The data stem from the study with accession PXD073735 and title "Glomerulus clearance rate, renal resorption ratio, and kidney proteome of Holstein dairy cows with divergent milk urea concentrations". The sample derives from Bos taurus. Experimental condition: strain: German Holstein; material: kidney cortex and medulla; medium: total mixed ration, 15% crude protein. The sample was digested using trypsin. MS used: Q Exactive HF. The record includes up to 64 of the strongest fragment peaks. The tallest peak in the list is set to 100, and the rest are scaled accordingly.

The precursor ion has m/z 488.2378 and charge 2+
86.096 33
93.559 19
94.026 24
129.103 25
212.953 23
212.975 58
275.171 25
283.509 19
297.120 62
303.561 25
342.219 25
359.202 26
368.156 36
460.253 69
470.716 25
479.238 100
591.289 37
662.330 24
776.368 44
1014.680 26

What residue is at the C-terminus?
R, that is, arginine.

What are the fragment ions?
297.120 b3-NH3
359.202 y3
368.156 b4-NH3
460.253 y4
591.289 y5
662.330 y6
776.368 y7

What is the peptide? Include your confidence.
QANAMTSPR - firm

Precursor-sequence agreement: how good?
Against the calculated m/z of 488.2375, the error is +0.7 ppm.

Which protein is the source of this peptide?
Sulfotransferase (LOC100300896, A0AAA9RW31), residues 98 to 106.

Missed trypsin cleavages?
No.

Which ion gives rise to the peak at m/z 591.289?
The signal at m/z 591.289 corresponds to y5, namely the last 5 residues (MTSPR), charge 1+.